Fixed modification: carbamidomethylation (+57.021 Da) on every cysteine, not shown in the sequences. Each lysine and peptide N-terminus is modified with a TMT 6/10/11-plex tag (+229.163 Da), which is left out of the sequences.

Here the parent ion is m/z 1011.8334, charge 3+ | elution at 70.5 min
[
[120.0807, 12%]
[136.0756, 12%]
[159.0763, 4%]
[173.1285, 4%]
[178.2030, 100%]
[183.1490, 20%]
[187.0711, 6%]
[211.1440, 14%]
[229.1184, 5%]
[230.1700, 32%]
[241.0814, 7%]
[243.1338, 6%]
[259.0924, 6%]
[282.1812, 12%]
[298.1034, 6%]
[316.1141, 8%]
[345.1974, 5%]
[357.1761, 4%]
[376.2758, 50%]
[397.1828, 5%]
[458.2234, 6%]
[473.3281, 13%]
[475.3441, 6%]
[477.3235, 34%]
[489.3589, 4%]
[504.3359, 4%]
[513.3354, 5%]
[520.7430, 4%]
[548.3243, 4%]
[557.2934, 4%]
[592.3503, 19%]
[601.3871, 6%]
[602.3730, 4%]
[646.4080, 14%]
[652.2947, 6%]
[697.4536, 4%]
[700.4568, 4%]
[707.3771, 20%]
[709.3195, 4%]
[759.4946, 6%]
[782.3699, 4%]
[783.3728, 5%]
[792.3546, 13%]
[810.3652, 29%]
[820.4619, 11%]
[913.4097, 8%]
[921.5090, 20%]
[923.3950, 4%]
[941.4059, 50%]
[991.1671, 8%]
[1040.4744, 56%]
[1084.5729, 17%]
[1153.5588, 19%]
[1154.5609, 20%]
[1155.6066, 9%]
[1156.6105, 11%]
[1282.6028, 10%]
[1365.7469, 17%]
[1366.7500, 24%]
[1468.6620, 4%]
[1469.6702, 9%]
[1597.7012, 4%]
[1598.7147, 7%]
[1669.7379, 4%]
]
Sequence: DFCGTMVIEGEEAPIAYTLDDTK [99%]
Modifications: only the fixed ones | Calculated monoisotopic mass: 3032.4764 Da | Bond coverage: 19 of 22 | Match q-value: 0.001 | Neutral mass: 3032.478 Da
Interpreted peaks: 120.0807 imm F | 136.0756 imm Y | 159.0763 int GT | 183.1490 int PI-CO | 187.0711 int EG | 211.1440 int PI | 229.1184 int LD | 230.1700 intact tag | 241.0814 int EE-H2O | 243.1338 int IE | 259.0924 int EE | 282.1812 int API | 298.1034 int EGE-H2O | 316.1141 int EGE | 345.1974 b(1) | 376.2758 y(1) | 477.3235 y(2) | 592.3503 y(3) | 652.2947 b(3) | 707.3771 y(4) | 709.3195 b(4) | 782.3699 a(5) | 792.3546 b(5)-H2O | 810.3652 b(5) | 820.4619 y(5) | 913.4097 a(6) | 921.5090 y(6) | 923.3950 b(6)-H2O | 941.4059 b(6) | 1040.4744 b(7) | 1084.5729 y(7) | 1153.5588 b(8) | 1154.5609 b(8) M+1 | 1155.6066 y(8) | 1156.6105 y(8) M+1 | 1282.6028 b(9) | 1365.7469 y(10) | 1366.7500 y(10) M+1 | 1468.6620 b(11) | 1597.7012 b(12) | 1598.7147 b(12) M+1

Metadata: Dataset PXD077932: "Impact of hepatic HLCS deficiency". Biological source: Mus musculus. The digesting enzyme was trypsin. Spectra were recorded on Orbitrap Fusion Lumos using HCD fragmentation.